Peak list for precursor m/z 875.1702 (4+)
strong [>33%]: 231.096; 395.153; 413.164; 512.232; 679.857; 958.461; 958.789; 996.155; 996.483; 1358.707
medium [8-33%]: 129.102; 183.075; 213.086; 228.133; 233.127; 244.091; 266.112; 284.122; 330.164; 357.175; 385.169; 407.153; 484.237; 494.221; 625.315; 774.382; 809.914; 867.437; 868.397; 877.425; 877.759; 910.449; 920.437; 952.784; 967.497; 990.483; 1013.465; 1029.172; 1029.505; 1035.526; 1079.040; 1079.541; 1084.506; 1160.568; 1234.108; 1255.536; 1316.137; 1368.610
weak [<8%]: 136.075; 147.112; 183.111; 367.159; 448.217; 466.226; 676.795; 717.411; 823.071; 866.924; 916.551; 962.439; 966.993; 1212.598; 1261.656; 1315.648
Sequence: (pyro)-QATEVLNEYFYSHLSNPYPSEEAKEELAKK (confidence 99%)
PTMs: cyclisation to pyroglutamate on the N-terminus
Elemental formula: C158H233N37O53
Error: -4.5 ppm
Cleavages seen: 18 of 29
From protein: Pre-B-cell leukemia transcription factor 2 (PBX2, P40425)
Order not fixed by the main ion series: Q1-A2, S15-N16, P17-Y18, S20-K24, E25-K29
What each peak is: 996.483 [y25+++ iso1]; 395.153 [b4-H2O]; 413.164 [b4]; 1358.707 [y12]; 958.789 [y24+++ iso1]; 512.232 [b5]; 679.857 [y12++]; 996.155 [y25+++]; 231.096 [int TE]; 958.461 [y24+++]; 284.122 [b3]; 877.759 [y22+++ iso1]; 1029.505 [y26+++ iso1]; 484.237 [a5]; 809.914 [y14++]; 266.112 [b3-H2O]; 213.086 [int TE-H2O]; 494.221 [b5-H2O]; 1079.541 [y19++ iso1]; 1160.568 [y20++]; 330.164 [int TEV]; 910.449 [y16++]; 877.425 [y22+++]; 868.397 [b8]; 1079.040 [y19++]; 967.497 [y17++ iso1]; 357.175 [int LNE]; 1029.172 [y26+++]; 1035.526 [y18++]; 407.153 [int NEY]; 385.169 [a4]; 1234.108 [y21++]; 244.091 [int NE]; 920.437 [y23+++]; 129.102 [y1-H2O]; 183.075 [b2]; 625.315 [b6]; 228.133 [int LN]; 823.071 [y21+++]; 966.993 [y17++]; 136.075 [imm Y]; 147.112 [y1]; 717.411 [y6]; 1261.656 [y11]

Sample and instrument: Species of origin: Homo sapiens. The proteins were cleaved with trypsin. Peptide fragmentation: HCD.